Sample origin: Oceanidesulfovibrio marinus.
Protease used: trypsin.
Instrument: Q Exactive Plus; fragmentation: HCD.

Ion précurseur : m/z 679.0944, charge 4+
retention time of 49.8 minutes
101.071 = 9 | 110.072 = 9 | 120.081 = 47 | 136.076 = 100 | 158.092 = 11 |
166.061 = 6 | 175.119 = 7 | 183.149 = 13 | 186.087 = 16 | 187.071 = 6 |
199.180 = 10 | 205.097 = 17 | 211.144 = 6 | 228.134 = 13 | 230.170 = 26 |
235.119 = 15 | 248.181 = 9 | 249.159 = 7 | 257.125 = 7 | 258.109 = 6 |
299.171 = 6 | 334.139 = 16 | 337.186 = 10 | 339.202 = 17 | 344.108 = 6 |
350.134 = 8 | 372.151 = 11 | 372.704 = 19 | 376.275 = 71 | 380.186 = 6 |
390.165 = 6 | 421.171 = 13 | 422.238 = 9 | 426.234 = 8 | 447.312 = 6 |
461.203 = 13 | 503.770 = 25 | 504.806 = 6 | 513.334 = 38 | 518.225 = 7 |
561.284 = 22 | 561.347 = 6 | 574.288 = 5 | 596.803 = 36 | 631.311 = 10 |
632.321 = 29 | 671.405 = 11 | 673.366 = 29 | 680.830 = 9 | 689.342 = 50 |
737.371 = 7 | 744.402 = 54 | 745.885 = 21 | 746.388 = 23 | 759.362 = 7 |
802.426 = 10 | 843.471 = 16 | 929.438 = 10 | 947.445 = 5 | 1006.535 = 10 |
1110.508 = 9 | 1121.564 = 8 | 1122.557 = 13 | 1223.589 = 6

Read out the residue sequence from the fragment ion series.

Since the precursor at m/z 679.0944 has charge 4+, its neutral mass is 2712.348 Da.

The y series goes from the C-terminus, and its starting value is water plus a proton (19.018):
y1 376.275: +357.257 = K(+229.16)
y2 513.334: +137.059 = H
y3 673.366: +160.032 = C(+57.02)
y4 744.402: +71.036 = A
y5 843.471: +99.069 = V
y6 1006.535: +163.064 = Y
y7 1121.564: +115.029 = D
Mass difference, last y ion to MH+: 1591.79 = an unread stretch

From the N-terminus, the b series, with one proton (1.007) as its origin:
b2 205.097: +204.090 = a gap, perhaps F + G
b3 334.139: +129.042 = E
b4 421.171: +87.032 = S
b5 518.225: +97.054 = P
b6 631.311: +113.086 = L/I
b7 759.362: +128.051 = Q
b9 947.445: +188.083 = a gap, perhaps S + T
b10 1110.508: +163.063 = Y
b11 1223.589: +113.081 = L/I

b 1223.589 plus y 1121.564 differs from the neutral mass plus two protons by 369.21 = an unread stretch

These steps get as far as [204.090 Da]ESPLQ[188.083 Da]YL[369.21 Da]DYVAC[Carbamidomethyl]HK[TMT6plex], leaving the gaps open. L = Leu or Ile.

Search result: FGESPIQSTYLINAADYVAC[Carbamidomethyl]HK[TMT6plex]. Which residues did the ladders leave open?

Gap 204.090 -> FG (204.090)
Gap 188.083 -> ST (188.080)
Gap 369.21 -> INAA (369.201)
Calculated mass 2712.342 Da; observed 2712.348 Da.

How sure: high
Fragment matches:
101.071: immonium Q
110.072: immonium H
120.081: immonium F
136.076: immonium Y
158.092: int NA-CO
183.149: int PI-CO
186.087: int NA
187.071: int GE
205.097: b2
211.144: int PI
228.134: int IN
230.170: cleaved tag
257.125: int NAA
258.109: int AAD
299.171: int INA
334.139: b3
337.186: y3++
339.202: int PIQ
350.134: int ADY
372.151: int NAAD
372.704: y4++
376.275: y1
421.171: b4
422.238: y5++
426.234: int SPIQ
503.770: y6++
513.334: y2
518.225: b5
561.284: y7++
596.803: y8++
631.311: b6
632.321: y9++
673.366: y3
680.830: y10-NH3++
689.342: y10++
737.371: y11-NH3++
744.402: y4
745.885: y11++
746.388: y11++ 13C
759.362: b7
802.426: y12++
843.471: y5
929.438: b9-H2O
947.445: b9
1006.535: y6
1110.508: b10
1121.564: y7
1223.589: b11